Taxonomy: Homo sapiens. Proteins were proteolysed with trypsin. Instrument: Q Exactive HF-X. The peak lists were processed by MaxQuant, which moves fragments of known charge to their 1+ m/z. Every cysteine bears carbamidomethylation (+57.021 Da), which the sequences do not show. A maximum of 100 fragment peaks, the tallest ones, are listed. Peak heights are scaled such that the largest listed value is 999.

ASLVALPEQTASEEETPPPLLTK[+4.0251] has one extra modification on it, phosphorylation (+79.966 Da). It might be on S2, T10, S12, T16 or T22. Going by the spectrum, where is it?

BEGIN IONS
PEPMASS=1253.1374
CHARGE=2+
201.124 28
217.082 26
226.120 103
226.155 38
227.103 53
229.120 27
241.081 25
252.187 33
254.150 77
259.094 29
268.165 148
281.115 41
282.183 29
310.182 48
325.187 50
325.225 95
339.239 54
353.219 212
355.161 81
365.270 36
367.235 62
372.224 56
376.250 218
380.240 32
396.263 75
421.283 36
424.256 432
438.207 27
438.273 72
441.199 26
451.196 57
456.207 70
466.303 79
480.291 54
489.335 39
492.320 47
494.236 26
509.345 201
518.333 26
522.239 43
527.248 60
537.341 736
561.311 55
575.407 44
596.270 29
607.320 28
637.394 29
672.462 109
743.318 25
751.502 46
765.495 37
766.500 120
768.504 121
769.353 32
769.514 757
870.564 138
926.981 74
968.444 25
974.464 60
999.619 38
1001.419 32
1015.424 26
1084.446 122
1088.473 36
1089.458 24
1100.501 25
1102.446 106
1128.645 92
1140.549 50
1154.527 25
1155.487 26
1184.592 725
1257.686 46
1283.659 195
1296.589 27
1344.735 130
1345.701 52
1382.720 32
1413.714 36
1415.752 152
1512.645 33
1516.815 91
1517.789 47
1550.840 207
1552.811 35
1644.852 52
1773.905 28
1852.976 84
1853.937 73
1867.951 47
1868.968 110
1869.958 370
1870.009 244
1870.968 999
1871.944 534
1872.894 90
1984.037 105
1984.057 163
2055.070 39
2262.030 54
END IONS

The modification is on S2: AS[+79.9663]LVALPEQTASEEETPPPLLTK[+4.0251]. Modification at S2 explains y14 at 1516.815, y17 at 1870.968 and y18 at 1984.037; modification at T10 does not. Agreement with y12 at 1344.735, y13 at 1415.752 and y17 at 1870.968 is found for S2 but not for S12. y8 at 870.564, y13 at 1415.752 and y17 at 1870.968: consistent with S2, not with T16.

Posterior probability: 0.98
Explained peaks: y17 1870.968 | y7 769.514 | b6-H3PO4 537.341 | b5-H3PO4 424.256 | b4-H3PO4 353.219 | y13 1415.752 | y8 870.564 | y12 1344.735 | y6 672.462 | y18 1984.037 | y10 1128.645 | y14 1516.815 | y17-H2O 1852.976 | internal-PEQ 355.161 | b3-H3PO4 254.150 | y17-H2O²⁺ 926.981 | y17-NH3 1853.937 | internal-PEQT 456.207 | internal-PEQTA 527.248 | b4 451.196 | internal-PE 227.103 | y15 1644.852 | y11 1257.686 | y7-H2O 751.502 | y5 575.407 | b5 522.239 | y19 2055.070 | y9 999.619 | internal-PPLL 421.283 | y3 365.270 | y2 252.187 | internal-EE 259.094 | internal-ALP 282.183 | y16 1773.905 | internal-PPPLL 518.333 | a5 494.236 | internal-SE 217.082 | internal-EE-H2O 241.081